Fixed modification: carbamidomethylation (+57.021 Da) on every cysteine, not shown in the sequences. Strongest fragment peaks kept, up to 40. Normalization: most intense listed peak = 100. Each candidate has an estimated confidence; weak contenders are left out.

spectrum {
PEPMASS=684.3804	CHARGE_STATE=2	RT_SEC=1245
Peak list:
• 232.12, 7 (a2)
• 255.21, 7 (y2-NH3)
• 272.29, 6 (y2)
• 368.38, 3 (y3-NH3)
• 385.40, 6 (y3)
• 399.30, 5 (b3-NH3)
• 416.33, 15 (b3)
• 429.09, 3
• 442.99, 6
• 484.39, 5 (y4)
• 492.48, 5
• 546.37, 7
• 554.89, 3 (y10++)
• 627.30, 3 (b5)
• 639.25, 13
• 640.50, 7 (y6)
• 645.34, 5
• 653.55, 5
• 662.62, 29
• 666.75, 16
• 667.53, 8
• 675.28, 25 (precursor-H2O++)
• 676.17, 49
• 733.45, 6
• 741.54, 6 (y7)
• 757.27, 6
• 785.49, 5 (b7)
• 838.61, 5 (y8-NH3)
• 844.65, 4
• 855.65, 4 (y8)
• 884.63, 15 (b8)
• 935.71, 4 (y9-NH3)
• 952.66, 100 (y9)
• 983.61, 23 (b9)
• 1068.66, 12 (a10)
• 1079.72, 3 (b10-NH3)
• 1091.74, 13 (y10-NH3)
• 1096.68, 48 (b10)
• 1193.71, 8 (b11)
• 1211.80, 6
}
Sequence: CVRPNTGVVLPR
ID confidence: secure, 99%
Modified residues: only the fixed ones; Molecular formula: C58H102N20O16S; Theoretical neutral mass: 1366.7503 Da; Precursor error: -3.0 ppm; Bond coverage: 10 of 11; Precursor neutral mass: 1366.746 Da; Cleavage: one end was not made by the enzyme; Order taken from the database: C1-V2

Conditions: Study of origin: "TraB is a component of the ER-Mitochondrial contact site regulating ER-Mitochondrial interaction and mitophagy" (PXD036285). Sample source (organism): Arabidopsis thaliana. Arabidopsis PSB-D cell culture expressing VAP27-1-GSrhino; tandem affinity purification with digitonin or Triton X-100, trypsin digestion, LC-MS/MS on LTQ Orbitrap Velos, label-free. Conditions of this sample: material: cell suspension culture; strain: PSB-D. Digestion: trypsin. Recorded on LTQ Orbitrap Velos. The fragment scans are low resolution (about ±0.5 m/z).